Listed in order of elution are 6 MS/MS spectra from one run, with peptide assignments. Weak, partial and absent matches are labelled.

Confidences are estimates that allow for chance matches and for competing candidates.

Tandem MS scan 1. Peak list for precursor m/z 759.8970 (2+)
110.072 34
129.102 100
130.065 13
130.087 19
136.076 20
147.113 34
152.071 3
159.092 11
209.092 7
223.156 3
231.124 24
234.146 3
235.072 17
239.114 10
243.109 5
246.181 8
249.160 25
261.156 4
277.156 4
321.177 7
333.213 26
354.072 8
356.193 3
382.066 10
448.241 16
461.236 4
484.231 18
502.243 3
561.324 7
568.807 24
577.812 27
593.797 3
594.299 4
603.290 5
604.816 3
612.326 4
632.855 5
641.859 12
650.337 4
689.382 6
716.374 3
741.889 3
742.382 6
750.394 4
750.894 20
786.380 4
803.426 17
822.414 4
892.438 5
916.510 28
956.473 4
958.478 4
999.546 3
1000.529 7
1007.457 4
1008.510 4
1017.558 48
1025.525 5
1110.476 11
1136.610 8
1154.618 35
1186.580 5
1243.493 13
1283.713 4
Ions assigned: -
Leading candidate: no reliable match
Measured neutral mass: 1517.779 Da

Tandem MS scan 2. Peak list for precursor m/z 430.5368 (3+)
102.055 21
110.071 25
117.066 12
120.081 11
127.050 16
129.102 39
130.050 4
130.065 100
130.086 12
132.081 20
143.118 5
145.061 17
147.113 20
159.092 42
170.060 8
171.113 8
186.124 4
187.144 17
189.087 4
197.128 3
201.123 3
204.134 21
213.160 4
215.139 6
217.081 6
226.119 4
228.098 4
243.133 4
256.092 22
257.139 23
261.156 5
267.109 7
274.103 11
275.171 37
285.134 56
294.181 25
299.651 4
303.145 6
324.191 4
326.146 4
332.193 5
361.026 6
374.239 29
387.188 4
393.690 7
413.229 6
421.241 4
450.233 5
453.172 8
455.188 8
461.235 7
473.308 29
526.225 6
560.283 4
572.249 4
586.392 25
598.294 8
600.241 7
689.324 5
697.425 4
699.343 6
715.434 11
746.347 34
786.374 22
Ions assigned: {"147.113": "y1 +K", "261.156": "y2 +N", "332.193": "y3 +A", "461.235": "y4 +E", "598.294": "y5 +H", "299.651": "y5²⁺", "699.343": "y6 +T", "786.374": "y7 +S", "393.690": "y7²⁺", "450.233": "y8²⁺ +I", "572.249": "b10²⁺", "129.102": "y1-H2O", "130.086": "y1-NH3", "102.055": "immonium E", "110.071": "immonium H", "159.092": "immonium W"}
Leading candidate: WCTISTHEANK
Match confidence: confident
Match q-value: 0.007
Protein's organism: Bos taurus
Measured neutral mass: 1288.589 Da

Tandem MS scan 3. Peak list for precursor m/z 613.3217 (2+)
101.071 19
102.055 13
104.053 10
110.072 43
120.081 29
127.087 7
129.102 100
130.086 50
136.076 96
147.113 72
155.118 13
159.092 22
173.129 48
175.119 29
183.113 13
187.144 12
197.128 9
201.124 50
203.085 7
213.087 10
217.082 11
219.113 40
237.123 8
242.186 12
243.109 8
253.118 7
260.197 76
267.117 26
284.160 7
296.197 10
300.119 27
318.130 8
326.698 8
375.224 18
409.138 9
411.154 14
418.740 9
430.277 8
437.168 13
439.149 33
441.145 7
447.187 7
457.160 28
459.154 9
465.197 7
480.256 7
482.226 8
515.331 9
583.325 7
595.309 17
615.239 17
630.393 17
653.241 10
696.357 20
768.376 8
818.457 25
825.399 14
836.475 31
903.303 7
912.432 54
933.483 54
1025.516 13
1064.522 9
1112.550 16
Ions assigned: {"147.113": "y1 +K", "260.197": "y2 +L", "595.309": "y4 +YD[+57.0215]", "696.357": "y5 +T", "825.399": "y6 +E", "912.432": "y7 +S", "1025.516": "y8 +I", "1112.550": "y9 +S", "201.124": "b2 +LS", "129.102": "y1-H2O", "130.086": "y1-NH3", "242.186": "y2-H2O", "183.113": "b2-H2O", "296.197": "b3-H2O", "173.129": "a2", "300.119": "internal-SET-H2O", "318.130": "internal-SET", "437.168": "internal-TYD[+57.0215]", "102.055": "immonium E", "136.076": "immonium Y"}
Leading candidate: LSISETYD[+57.0215]LK
Match confidence: possible
Measured neutral mass: 1224.629 Da

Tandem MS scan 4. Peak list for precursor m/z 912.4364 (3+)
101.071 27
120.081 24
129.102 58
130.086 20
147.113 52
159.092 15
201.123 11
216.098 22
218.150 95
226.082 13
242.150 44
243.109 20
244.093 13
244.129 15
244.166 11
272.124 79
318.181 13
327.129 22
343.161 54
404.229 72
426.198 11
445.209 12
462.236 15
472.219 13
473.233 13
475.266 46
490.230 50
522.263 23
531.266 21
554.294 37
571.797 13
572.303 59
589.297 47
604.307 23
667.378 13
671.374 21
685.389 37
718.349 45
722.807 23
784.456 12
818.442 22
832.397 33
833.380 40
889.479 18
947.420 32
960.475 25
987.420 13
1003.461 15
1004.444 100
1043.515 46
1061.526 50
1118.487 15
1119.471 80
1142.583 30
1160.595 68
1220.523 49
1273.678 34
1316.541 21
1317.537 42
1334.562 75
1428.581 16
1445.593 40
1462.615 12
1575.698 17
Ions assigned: {"147.113": "y1 +K", "218.150": "y2 +A", "404.229": "y3 +W", "475.266": "y4 +A", "604.307": "y5 +E", "718.349": "y6 +N", "833.380": "y7 +N[+0.9840]", "947.420": "y8 +N", "1004.444": "y9 +G", "1119.471": "y10 +D", "1220.523": "y11 +T", "1334.562": "y12 +N", "1462.615": "y13 +Q", "1575.698": "y14 +I", "272.124": "b3 +GDV", "343.161": "b4 +A", "490.230": "b5 +F", "589.297": "b6 +V", "960.475": "b9 +KDQ", "1061.526": "b10 +T", "531.266": "b10²⁺", "1160.595": "b11 +V", "1273.678": "b12 +I", "129.102": "y1-H2O", "130.086": "y1-NH3", "201.123": "y2-NH3", "987.420": "y9-NH3", "1316.541": "y12-H2O", "1317.537": "y12-NH3", "1445.593": "y13-NH3", "722.807": "y13-H2O²⁺", "472.219": "b5-H2O", "1043.515": "b10-H2O", "522.263": "b10-H2O²⁺", "1142.583": "b11-H2O", "571.797": "b11-H2O²⁺", "244.129": "a3", "462.236": "a5", "216.098": "internal-NT", "242.150": "internal-IQ", "243.109": "internal-QN", "244.093": "internal-DQ", "318.181": "internal-VAF", "473.233": "internal-KDQT", "101.071": "immonium Q", "120.081": "immonium F", "159.092": "immonium W"}
Leading candidate: GDVAFVKDQTVIQNTDGNN[+0.9840]NEAWAK
Match confidence: likely
Alternatives: GDVAFVKDQTVIQNTDGN[+0.9840]NNEAWAK (unlikely); GDVAFVKDQTVIQNTDGNNN[+0.9840]EAWAK (unlikely)
Positional isomers that this scan does not fully resolve.
Protein's organism: Bos taurus
Measured neutral mass: 2734.287 Da

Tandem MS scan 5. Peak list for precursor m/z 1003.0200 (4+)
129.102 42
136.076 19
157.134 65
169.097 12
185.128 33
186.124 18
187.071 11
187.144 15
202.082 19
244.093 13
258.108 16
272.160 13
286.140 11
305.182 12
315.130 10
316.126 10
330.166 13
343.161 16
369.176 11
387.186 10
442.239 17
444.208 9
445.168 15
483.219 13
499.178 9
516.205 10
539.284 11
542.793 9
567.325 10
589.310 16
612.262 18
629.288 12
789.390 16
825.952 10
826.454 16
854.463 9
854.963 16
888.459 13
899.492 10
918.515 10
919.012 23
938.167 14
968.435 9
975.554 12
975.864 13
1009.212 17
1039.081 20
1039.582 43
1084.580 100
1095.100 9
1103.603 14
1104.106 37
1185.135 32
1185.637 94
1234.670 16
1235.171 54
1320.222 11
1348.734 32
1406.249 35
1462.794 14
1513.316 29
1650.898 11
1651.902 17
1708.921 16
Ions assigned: {"305.182": "y3 +GTK", "442.239": "y4 +H", "589.310": "y5 +F", "789.390": "y7 +AE", "888.459": "y8 +V", "1084.580": "y10 +PV", "542.793": "y10²⁺", "1650.898": "y15", "825.952": "y15²⁺", "918.515": "y16²⁺ +K[+57.0215]", "1039.081": "y19²⁺ +AGL", "1103.603": "y20²⁺ +E", "1185.135": "y21²⁺ +Y", "1234.670": "y22²⁺ +V", "185.128": "b2 +AI", "272.160": "b3 +S", "629.288": "b6 +NNE", "129.102": "y1-H2O", "1095.100": "y20-NH3²⁺", "369.176": "b4-NH3", "483.219": "b5-NH3", "612.262": "b6-NH3", "968.435": "b10-NH3", "157.134": "a2", "258.108": "internal-ADA", "286.140": "internal-DAV", "315.130": "internal-NEA", "316.126": "internal-SNN", "330.166": "internal-TLD", "343.161": "internal-LDGG", "387.186": "internal-DAVT", "445.168": "internal-SNNE", "567.325": "internal-PNNLK", "136.076": "immonium Y", "826.454": "y15²⁺ iso1", "1039.582": "y19²⁺ iso1", "1104.106": "y20²⁺ iso1", "1651.902": "y15 iso1"}
Leading candidate: AISNNEADAVTLDGGLVYEAGLK[+57.0215]PNNLKPVVAEFHGTK
Match confidence: unlikely
Measured neutral mass: 4008.051 Da

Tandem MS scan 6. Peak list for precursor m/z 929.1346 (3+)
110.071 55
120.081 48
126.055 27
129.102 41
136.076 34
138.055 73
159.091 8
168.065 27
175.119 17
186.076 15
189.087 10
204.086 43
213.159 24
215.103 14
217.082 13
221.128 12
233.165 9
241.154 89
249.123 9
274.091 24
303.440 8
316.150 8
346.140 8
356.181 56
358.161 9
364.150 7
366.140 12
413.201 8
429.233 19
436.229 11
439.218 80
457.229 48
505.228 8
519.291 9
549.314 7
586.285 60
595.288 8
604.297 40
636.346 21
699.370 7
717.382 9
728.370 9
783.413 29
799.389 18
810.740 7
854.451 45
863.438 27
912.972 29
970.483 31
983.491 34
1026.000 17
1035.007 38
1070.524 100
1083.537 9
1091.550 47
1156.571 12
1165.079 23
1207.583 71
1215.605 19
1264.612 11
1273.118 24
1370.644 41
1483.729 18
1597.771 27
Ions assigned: {"175.119": "y1 +R", "436.229": "y3 +NF", "549.314": "y4 +I", "636.346": "y5 +S", "783.413": "y6 +F", "854.451": "y7 +A", "983.491": "y8 +E", "1070.524": "y9 +S", "1207.583": "y10 +H", "1370.644": "y11 +Y", "1483.729": "y12 +L", "1597.771": "y13 +N", "799.389": "y13²⁺", "863.438": "y14²⁺ +K", "912.972": "y15²⁺ +V", "970.483": "y16²⁺ +D", "1035.007": "y17²⁺ +E", "1091.550": "y18²⁺ +L", "1165.079": "y19²⁺ +F", "1215.605": "y20²⁺ +T", "810.740": "y20³⁺", "1273.118": "y21²⁺ +D", "241.154": "b2 +[+27.9949]-LV", "356.181": "b3 +D", "457.229": "b4 +T", "604.297": "b5 +F", "717.382": "b6 +L", "595.288": "y10-H2O²⁺", "1026.000": "y17-H2O²⁺", "1156.571": "y19-NH3²⁺", "1264.612": "y21-NH3²⁺", "439.218": "b4-H2O", "586.285": "b5-H2O", "699.370": "b6-H2O", "213.159": "a2", "429.233": "a4", "189.087": "internal-DT-CO", "215.103": "internal-VD", "217.082": "internal-DT", "221.128": "internal-TF-CO", "249.123": "internal-TF", "316.150": "internal-VDT", "346.140": "internal-DTF-H2O", "358.161": "internal-LED", "364.150": "internal-DTF", "505.228": "internal-FLED", "519.291": "internal-KNLY", "110.071": "immonium H", "120.081": "immonium F", "136.076": "immonium Y"}
Leading candidate: [+27.9949]-LVDTFLEDVKNLYHSEAFSINFR
Match confidence: probable
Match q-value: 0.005
Protein's organism: Bos taurus
Measured neutral mass: 2784.382 Da

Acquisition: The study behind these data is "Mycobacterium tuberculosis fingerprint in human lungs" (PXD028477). The study covers Homo sapiens and Mycobacterium tuberculosis H37Rv. Sample details: material: exhaled breath condensate; extract: total protein, trypsin digest. The peptides result from digestion with trypsin. The experiment used Q Exactive HF-X as its mass spectrometer.